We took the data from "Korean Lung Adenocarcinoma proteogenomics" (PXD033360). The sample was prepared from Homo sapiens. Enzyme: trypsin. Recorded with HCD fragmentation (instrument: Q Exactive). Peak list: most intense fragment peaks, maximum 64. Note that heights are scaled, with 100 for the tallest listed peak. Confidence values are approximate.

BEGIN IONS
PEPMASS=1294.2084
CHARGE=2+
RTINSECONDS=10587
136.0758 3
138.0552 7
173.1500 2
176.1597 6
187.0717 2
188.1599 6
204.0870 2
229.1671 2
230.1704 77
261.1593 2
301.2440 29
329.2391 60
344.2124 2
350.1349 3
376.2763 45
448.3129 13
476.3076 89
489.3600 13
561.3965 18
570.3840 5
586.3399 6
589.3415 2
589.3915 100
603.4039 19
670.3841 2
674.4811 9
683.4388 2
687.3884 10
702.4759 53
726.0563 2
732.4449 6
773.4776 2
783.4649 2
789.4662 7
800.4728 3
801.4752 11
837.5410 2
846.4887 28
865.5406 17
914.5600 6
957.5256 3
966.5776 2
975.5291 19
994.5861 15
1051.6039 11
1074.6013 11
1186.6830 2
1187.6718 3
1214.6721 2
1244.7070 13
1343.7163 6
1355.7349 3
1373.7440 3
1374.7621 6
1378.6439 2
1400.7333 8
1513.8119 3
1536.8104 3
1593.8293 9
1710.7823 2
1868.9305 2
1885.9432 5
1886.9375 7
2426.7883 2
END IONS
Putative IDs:
- (+229.16)-VFLIYEGYEGLVEGGENIK(+229.16) - confident
Modified residues: a TMT 6/10/11-plex tag on the N-terminus and a TMT 6/10/11-plex tag on K19
Calculated mass: 2586.3987 Da
Mass error: +1.4 ppm
Bond coverage: 18 of 18
Organism: Homo sapiens
Measured neutral mass: 2586.402 Da
Fragment annotation: immonium Y = 136.08, EG internal = 187.07, whole tag = 230.17, FL internal = 261.16, a1 = 301.24, b1 = 329.24, YEG internal = 350.13, y1 = 376.28, a2 = 448.31, b2 = 476.31, y2 = 489.36, a3 = 561.40, b3 = 589.39, y3 = 603.40, a4 = 674.48, b4 = 702.48, y4 = 732.44, y5 = 789.47, a5 = 837.54, y6 = 846.49, b5 = 865.54, y7-H2O = 957.53, y7 = 975.53, b6 = 994.59, b7 = 1051.60, y8 = 1074.60, b8 = 1214.67, y10 = 1244.71, b9 = 1343.72, y11-H2O = 1355.73, y11 = 1373.74, b10 = 1400.73, b11 = 1513.81, y12 = 1536.81, y13 = 1593.83, y15 = 1885.94, y15 13C = 1886.94